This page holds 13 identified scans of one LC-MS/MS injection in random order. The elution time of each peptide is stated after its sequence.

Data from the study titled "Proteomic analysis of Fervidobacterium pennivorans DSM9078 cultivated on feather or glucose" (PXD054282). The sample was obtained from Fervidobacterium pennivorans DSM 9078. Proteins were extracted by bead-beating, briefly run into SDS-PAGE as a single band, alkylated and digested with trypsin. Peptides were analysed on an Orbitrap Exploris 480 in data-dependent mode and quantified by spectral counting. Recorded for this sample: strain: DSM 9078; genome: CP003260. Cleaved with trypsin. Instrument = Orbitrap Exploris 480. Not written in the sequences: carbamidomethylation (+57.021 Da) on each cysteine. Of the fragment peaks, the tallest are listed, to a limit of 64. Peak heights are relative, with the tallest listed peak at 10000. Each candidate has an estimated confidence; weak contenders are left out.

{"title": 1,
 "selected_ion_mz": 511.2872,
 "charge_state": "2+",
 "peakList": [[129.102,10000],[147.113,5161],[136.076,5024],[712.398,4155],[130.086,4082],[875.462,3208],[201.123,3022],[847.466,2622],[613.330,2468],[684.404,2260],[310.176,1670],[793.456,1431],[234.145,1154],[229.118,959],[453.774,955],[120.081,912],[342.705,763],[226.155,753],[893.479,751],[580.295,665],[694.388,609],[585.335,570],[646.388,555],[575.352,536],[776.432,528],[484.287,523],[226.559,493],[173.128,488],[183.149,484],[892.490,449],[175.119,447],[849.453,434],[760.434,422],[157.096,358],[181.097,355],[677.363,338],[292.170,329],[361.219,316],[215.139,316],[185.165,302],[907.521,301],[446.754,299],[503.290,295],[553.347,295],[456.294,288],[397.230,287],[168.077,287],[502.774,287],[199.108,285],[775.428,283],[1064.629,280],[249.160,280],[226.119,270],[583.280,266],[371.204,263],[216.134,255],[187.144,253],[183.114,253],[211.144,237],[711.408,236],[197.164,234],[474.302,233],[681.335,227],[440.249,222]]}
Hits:
#1 DLVREVYK	99%
Assigned peaks: y1-H2O = 129.102, y1-NH3 = 130.086, immonium Y = 136.076, y1 = 147.113, a2 = 201.123, b2 = 229.118, y2 = 310.176, y6(2+) = 397.230, y7(2+) = 453.774, a4 = 456.294, b4 = 484.287, prec-NH3(2+) = 502.774, a5 = 585.335, b5 = 613.330, y5-NH3 = 677.363, a6 = 684.404, y5 = 694.388, b6 = 712.398, y6-NH3 = 776.432, y6 = 793.456, a7 = 847.466, b7 = 875.462
Retention time: 34.4 min

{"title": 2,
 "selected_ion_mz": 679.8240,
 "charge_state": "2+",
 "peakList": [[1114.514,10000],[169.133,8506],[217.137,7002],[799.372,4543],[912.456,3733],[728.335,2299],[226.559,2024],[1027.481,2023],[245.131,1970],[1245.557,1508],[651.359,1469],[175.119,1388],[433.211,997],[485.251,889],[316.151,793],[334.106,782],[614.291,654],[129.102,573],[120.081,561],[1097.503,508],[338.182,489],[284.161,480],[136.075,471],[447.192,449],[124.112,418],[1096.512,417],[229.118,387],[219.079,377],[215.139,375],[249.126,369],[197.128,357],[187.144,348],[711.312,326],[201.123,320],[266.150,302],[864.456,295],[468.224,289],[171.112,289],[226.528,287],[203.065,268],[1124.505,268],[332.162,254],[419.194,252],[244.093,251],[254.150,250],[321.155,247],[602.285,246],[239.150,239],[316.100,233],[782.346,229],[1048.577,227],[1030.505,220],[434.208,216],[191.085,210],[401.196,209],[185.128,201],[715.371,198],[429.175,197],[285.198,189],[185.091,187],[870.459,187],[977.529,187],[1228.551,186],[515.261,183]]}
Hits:
#1 LMSDLANEFYR	99%
Assigned peaks: immonium F = 120.081, immonium Y = 136.075, y1 = 175.119, int(LA) = 185.128, int(MS-CO) = 191.085, int(DL-CO) = 201.123, int(SD) = 203.065, a2 = 217.137, int(MS) = 219.079, int(DL) = 229.118, int(NE) = 244.093, b2 = 245.131, int(SDL) = 316.151, y2-NH3 = 321.155, b3 = 332.162, int(MSD) = 334.106, y2 = 338.182, a4 = 419.194, b4-H2O = 429.175, b4 = 447.192, y3-NH3 = 468.224, y3 = 485.251, y4 = 614.291, y5-NH3 = 711.312, y5 = 728.335, y6-NH3 = 782.346, y6 = 799.372, y7 = 912.456, y8 = 1027.481, y9-H2O = 1096.512, y9 = 1114.514, y10 = 1245.557
Retention time: 74.7 min

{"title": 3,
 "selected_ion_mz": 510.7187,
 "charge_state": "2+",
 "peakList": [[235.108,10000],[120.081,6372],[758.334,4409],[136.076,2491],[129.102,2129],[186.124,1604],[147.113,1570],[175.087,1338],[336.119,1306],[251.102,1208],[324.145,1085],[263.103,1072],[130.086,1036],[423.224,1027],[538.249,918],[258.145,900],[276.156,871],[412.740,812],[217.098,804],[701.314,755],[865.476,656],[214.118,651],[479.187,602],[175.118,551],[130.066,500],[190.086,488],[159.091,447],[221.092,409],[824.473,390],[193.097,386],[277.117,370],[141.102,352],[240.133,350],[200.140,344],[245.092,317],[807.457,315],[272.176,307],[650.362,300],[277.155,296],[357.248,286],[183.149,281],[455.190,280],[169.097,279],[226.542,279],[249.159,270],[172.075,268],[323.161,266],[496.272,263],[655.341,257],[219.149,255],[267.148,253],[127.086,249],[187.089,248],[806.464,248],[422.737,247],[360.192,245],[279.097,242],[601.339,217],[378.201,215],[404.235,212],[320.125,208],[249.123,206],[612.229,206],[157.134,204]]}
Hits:
#1 DFGYDFEK	99%
Assigned peaks: immonium F = 120.081, y1-H2O = 129.102, y1-NH3 = 130.086, immonium Y = 136.076, y1 = 147.113, int(GY-CO) = 193.097, int(GY) = 221.092, a2 = 235.108, b2-H2O = 245.092, int(FE-CO) = 249.123, int(YD-CO) = 251.102, y2-H2O = 258.145, b2 = 263.103, y2 = 276.156, int(FE) = 277.117, int(YD) = 279.097, b3 = 320.125, int(GYD) = 336.119, y3 = 423.224, y4 = 538.249, y5 = 701.314, y6 = 758.334
Retention time: 61.5 min

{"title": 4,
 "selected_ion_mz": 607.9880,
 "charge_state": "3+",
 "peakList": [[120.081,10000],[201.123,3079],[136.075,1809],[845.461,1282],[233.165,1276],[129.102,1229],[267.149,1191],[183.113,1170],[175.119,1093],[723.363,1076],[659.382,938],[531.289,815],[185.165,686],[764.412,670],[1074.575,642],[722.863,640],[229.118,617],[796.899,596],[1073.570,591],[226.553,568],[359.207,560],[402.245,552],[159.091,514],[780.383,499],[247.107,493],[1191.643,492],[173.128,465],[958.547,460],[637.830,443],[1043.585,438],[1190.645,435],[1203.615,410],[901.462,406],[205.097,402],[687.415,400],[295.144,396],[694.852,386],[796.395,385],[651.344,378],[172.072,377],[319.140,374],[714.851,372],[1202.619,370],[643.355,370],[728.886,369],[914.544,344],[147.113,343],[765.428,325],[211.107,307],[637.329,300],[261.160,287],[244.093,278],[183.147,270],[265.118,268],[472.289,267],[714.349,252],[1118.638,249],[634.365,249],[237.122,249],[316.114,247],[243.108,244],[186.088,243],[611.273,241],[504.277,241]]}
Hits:
#1 FFAGDQLENLSKLPSR	99%
Assigned peaks: immonium F = 120.081, y1 = 175.119, int(AGD) = 244.093, a2 = 267.149, b2 = 295.144, y3 = 359.207, y4 = 472.289, y6 = 687.415, y13(2+) = 728.886, y14(2+) = 764.412, y8 = 914.544, y9 = 1043.585
Likely interfering peptide: EVFGNAEDIWKEGGIR [z=3] - b2 = 229.118, y4 = 402.245, y5 = 531.289, y6 = 659.382, y7 = 845.461, y8 = 958.547, y9 = 1073.570, y10 = 1202.619
Retention time: 72.2 min

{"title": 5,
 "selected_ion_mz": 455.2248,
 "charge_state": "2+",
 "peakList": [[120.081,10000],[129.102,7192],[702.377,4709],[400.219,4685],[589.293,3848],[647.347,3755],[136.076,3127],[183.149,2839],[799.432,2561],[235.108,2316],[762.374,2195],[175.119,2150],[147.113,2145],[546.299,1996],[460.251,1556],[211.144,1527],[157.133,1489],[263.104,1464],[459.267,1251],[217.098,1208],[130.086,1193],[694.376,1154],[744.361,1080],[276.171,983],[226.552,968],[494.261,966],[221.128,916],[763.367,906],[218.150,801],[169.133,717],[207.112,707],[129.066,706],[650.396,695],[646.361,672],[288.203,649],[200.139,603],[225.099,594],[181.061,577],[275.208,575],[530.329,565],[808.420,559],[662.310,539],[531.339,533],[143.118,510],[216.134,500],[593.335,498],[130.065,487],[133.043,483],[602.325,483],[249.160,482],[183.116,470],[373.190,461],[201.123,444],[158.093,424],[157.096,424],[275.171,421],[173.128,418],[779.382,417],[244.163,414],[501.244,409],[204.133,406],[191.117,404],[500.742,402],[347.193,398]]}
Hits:
#1 FDTSGNLR	99%
Assigned peaks: immonium F = 120.081, y1-NH3 = 158.093, y1 = 175.119, a2 = 235.108, b2 = 263.104, y2 = 288.203, y4 = 459.267, y5 = 546.299, y6 = 647.347, y7-H2O = 744.361, y7 = 762.374
Retention time: 27.3 min

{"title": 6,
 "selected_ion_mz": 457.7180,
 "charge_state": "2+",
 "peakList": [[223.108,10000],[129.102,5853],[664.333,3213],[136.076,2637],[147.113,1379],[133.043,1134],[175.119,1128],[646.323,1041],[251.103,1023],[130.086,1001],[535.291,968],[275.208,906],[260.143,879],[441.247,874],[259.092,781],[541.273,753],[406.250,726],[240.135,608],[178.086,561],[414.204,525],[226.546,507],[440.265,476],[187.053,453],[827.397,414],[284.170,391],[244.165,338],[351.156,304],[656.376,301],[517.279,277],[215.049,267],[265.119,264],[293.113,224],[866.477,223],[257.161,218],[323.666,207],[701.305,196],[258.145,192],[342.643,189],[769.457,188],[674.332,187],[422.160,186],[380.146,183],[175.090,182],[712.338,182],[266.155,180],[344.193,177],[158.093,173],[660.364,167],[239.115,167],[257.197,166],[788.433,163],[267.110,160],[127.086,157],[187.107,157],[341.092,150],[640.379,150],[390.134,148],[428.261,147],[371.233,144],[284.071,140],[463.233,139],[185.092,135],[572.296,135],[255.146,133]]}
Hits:
#1 SYEEMKK	99%
Assigned peaks: y1-H2O = 129.102, y1-NH3 = 130.086, immonium Y = 136.076, y1 = 147.113, a2 = 223.108, b2 = 251.103, y2-H2O = 257.197, int(EE) = 259.092, int(MK) = 260.143, int(YE-CO) = 265.119, y2 = 275.208, int(YE) = 293.113, y5-H2O(2+) = 323.666, b3 = 380.146, int(EEM) = 390.134, y3 = 406.250, y6(2+) = 414.204, y4-H2O = 517.279, y4 = 535.291, y5-H2O = 646.323, y5 = 664.333, y6 = 827.397
Retention time: 14.0 min

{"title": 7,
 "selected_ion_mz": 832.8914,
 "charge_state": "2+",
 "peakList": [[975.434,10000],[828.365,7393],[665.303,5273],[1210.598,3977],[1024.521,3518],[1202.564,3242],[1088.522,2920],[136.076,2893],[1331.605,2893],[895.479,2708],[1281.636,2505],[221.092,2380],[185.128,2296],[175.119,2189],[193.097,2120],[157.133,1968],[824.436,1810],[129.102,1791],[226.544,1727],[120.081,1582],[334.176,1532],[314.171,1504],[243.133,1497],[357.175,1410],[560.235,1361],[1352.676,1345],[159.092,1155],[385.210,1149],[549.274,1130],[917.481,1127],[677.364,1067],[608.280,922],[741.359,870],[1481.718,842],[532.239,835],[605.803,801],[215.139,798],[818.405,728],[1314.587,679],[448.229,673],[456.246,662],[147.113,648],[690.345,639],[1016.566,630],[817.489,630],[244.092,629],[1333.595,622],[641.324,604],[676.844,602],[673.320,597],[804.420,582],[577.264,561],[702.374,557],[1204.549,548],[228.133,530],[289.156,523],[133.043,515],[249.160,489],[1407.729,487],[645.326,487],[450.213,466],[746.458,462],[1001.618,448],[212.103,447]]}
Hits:
#1 GYIENLFYGGTGSMR	99%
Assigned peaks: immonium F = 120.081, immonium Y = 136.076, y1 = 175.119, a2 = 193.097, int(IE-CO) = 215.139, b2 = 221.092, int(NL) = 228.133, int(IE) = 243.133, int(EN) = 244.092, b3 = 334.176, int(IEN) = 357.175, y4 = 450.213, b5-NH3 = 560.235, b5 = 577.264, y6 = 608.280, y7 = 665.303, b6-NH3 = 673.320, b6 = 690.345, y8 = 828.365, y9 = 975.434, y10 = 1088.522, y11 = 1202.564, y12-NH3 = 1314.587, y12 = 1331.605
Retention time: 83.8 min

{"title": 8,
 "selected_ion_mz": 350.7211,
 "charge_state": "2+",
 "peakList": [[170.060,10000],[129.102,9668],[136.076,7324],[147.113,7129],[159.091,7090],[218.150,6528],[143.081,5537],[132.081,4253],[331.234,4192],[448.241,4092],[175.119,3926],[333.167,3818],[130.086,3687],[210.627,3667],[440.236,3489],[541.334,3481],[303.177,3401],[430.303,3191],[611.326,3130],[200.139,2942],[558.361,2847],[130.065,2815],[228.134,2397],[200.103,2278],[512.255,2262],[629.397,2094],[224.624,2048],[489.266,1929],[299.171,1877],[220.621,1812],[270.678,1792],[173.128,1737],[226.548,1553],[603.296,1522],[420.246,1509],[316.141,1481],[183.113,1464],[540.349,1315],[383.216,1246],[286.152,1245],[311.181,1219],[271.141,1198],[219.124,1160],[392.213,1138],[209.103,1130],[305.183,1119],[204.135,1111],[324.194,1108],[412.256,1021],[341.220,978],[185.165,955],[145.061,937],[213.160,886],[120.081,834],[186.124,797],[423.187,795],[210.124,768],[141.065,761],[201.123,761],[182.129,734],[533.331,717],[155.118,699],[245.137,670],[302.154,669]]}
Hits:
#1 AAQVIAK	99%
Assigned peaks: y1-H2O = 129.102, y1-NH3 = 130.086, b2 = 143.081, y1 = 147.113, y2-H2O = 200.139, y2-NH3 = 201.123, y2 = 218.150, b3 = 271.141, int(AQV) = 299.171, y3 = 331.234, int(QVI) = 341.220, int(AQVI) = 412.256, y4 = 430.303, y5-NH3 = 541.334, y5 = 558.361, y6 = 629.397
Retention time: 16.1 min

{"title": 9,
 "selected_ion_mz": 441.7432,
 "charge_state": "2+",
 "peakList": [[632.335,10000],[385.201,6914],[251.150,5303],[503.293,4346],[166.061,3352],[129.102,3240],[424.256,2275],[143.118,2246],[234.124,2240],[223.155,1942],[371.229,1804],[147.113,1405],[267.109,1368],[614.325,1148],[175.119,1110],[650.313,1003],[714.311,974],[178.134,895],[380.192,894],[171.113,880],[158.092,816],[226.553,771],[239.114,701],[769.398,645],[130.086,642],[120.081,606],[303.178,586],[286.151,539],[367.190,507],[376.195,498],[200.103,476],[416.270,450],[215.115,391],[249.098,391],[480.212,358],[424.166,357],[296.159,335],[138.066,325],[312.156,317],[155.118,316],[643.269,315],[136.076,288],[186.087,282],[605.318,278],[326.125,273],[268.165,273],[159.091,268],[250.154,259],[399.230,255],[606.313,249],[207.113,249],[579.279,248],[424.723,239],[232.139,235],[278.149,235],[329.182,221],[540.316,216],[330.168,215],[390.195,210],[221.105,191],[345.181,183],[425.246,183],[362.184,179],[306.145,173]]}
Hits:
#1 LHESLAGR	99%
Assigned peaks: y1-NH3 = 158.092, y1 = 175.119, y2-NH3 = 215.115, a2 = 223.155, y2 = 232.139, int(HE-CO) = 239.114, int(HE-H2O) = 249.098, b2 = 251.150, int(HE) = 267.109, y3-NH3 = 286.151, y3 = 303.178, int(ESL-H2O) = 312.156, int(SLAG) = 329.182, int(ESL) = 330.168, b3-H2O = 362.184, y7-H2O(2+) = 376.195, b3 = 380.192, y7(2+) = 385.201, y5 = 503.293, y6-H2O = 614.325, y6 = 632.335, y7 = 769.398
Retention time: 17.2 min

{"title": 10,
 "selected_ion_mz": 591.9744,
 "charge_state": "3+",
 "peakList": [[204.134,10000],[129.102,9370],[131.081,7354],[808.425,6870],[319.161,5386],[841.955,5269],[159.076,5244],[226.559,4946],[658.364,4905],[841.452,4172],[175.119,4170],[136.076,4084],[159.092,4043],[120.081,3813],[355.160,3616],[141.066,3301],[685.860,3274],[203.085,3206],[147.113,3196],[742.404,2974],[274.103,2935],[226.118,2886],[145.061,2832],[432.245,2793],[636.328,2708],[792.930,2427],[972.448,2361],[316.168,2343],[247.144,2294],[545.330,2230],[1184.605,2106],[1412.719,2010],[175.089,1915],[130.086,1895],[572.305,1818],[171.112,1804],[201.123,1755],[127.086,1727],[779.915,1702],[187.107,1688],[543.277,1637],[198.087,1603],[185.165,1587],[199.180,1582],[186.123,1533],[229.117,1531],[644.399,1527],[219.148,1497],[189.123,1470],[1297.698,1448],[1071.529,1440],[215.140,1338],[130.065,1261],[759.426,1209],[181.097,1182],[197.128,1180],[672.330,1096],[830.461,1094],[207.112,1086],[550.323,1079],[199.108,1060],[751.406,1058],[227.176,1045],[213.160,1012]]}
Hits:
#1 GTGGWTDRIADVLIDGK	99%
Assigned peaks: y1-H2O = 129.102, y1-NH3 = 130.086, a2 = 131.081, b2-H2O = 141.066, y1 = 147.113, b2 = 159.076, immonium W = 159.092, int(VL-CO) = 185.165, y2-H2O = 186.123, y2-NH3 = 187.107, b3-H2O = 198.087, int(LI-CO) = 199.180, int(ID-CO) = 201.123, y2 = 204.134, int(VL) = 213.160, int(LI) = 227.176, int(ID) = 229.117, y3 = 319.161, y4 = 432.245, y5 = 545.330, y10(2+) = 550.323, y6 = 644.399, y12(2+) = 658.364, y7-NH3 = 742.404, y13(2+) = 751.406, y7 = 759.426, y14(2+) = 779.915, y15(2+) = 808.425, y8 = 830.461
Retention time: 83.2 min

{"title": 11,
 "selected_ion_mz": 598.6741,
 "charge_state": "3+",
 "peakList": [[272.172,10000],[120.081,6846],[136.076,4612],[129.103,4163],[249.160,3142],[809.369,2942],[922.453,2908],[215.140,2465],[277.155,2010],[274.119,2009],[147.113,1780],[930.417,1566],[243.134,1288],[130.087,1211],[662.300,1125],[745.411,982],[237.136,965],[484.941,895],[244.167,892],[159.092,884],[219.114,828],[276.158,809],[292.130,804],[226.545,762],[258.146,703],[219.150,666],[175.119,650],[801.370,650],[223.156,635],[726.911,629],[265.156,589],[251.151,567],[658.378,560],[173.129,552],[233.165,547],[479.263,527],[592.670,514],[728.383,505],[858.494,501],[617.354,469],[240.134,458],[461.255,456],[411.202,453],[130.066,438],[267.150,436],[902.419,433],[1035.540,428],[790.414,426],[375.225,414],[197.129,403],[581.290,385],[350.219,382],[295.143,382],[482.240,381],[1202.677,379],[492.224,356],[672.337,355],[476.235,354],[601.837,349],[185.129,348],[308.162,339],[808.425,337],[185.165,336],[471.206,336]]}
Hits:
#1 ELVHITDKIQEIVEK	99%
Assigned peaks: y1-H2O = 129.103, y2-NH3(2+) = 130.066, y1-NH3 = 130.087, y1 = 147.113, a2 = 215.140, b4(2+) = 240.134, b2 = 243.134, y2-H2O = 258.146, y2 = 276.158, int(LVH) = 350.219, y3 = 375.225, b4-H2O = 461.255, b4 = 479.263, y12(3+) = 484.941, prec-H2O(3+) = 592.670, y10(2+) = 601.837, y5 = 617.354, y11(2+) = 658.378, y12(2+) = 726.911, y6-NH3 = 728.383, y6 = 745.411, b7-H2O = 790.414, b7 = 808.425, y7 = 858.494, y10 = 1202.677
Retention time: 64.9 min

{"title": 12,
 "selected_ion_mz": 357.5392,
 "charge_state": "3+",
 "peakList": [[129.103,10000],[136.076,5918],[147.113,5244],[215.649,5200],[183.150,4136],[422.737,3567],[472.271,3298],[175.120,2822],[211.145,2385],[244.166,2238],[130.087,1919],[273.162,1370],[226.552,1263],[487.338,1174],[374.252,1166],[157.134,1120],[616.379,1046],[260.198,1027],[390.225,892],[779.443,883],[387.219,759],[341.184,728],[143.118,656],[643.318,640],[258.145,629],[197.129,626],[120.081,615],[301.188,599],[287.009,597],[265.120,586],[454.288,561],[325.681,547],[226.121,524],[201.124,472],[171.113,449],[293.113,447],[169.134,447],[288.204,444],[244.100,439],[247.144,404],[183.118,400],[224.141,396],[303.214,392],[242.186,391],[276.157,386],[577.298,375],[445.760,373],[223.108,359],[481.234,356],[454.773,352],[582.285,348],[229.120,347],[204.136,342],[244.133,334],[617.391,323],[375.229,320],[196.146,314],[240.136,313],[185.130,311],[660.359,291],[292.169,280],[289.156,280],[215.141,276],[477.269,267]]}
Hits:
#1 YKYELAKR	95%
Assigned peaks: immonium Y = 136.076, y1 = 175.120, b2 = 292.169, y2 = 303.214, y3 = 374.252, y6(2+) = 390.225, y7-NH3(2+) = 445.760, y4 = 487.338, y5 = 616.379, y6 = 779.443
Retention time: 18.6 min

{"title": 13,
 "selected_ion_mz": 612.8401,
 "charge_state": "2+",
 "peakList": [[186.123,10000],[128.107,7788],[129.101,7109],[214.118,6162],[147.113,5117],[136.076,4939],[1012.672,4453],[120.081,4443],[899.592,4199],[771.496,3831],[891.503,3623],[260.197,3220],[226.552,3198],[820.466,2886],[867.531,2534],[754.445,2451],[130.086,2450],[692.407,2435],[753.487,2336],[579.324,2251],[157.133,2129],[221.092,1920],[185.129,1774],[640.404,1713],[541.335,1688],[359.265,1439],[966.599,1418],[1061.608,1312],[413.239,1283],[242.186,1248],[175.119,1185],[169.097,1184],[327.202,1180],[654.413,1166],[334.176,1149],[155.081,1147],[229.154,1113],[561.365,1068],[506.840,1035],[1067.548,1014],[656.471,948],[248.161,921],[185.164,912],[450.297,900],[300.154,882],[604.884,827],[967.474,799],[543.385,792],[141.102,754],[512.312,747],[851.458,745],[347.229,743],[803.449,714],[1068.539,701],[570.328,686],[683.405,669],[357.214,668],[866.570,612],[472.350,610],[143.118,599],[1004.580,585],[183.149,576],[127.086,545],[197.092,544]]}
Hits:
#1 YGLAQLYQLR	99%
Assigned peaks: immonium Y = 136.076, y1 = 175.119, b2 = 221.092, b3 = 334.176, y4 = 579.324, y5 = 692.407, y6 = 820.466, y7 = 891.503, y8 = 1004.580, y9 = 1061.608
Retention time: 75.2 min